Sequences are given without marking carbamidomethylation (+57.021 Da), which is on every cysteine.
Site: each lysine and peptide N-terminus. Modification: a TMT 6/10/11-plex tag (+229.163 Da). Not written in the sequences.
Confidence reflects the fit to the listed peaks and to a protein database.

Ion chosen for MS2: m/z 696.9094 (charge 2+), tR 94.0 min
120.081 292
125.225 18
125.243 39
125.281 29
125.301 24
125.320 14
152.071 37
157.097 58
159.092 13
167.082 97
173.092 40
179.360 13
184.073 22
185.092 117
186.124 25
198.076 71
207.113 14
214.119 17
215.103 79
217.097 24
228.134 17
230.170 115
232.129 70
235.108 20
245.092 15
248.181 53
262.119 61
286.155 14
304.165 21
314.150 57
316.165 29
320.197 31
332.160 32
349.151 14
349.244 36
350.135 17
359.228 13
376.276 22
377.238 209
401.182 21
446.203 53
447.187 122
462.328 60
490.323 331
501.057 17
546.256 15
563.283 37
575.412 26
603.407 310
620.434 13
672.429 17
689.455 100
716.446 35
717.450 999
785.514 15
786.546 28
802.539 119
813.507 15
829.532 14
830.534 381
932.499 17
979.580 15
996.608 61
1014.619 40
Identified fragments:
ion	m/z
y2 +NV	232.129
y5 +PSF	563.283
b1 +F	377.238
b2 +I	490.323
b3 +L	603.407
b4 +N	717.450
b5 +L	830.534
b7 +PS	1014.619
y2-H2O	214.119
y2-NH3	215.103
y5-NH3	546.256
b5-NH3	813.507
b7-H2O	996.608
a1	349.244
a2	462.328
a3	575.412
a4	689.455
a5	802.539
int(PS-CO)	157.097
int(PS-H2O)	167.082
int(PS)	185.092
int(SF-CO)	207.113
int(SF-H2O)	217.097
int(LN)	228.134
int(SF)	235.108
int(FN)	262.119
int(PSF-H2O)	314.150
int(PSF)	332.160
int(SFN)	349.151
int(PSFN)	446.203
imm. F	120.081
whole tag	230.170
Likeliest peptide: FILNLPSFNV, 99%
Modifications: only the fixed ones
Molecular formula: C65[13C]4H106N13[15N]O16
Monoisotopic mass: 1391.8016 Da
Intensity explained: 82%
Cleavages seen: 7 of 9
Protein match: Proteasome subunit beta (PSMB2, A0A8C5CCD4)
Residues: 171-180
Species: Gadus morhua
Neutral mass: 1391.804 Da
Cleavage: one end was not made by the enzyme

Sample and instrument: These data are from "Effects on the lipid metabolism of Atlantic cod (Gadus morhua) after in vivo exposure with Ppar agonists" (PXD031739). The sample was obtained from Gadus morhua. Recorded for this sample: material: liver. Protein digestion was performed with trypsin. Spectra were acquired by HCD fragmentation; the instrument was Q Exactive.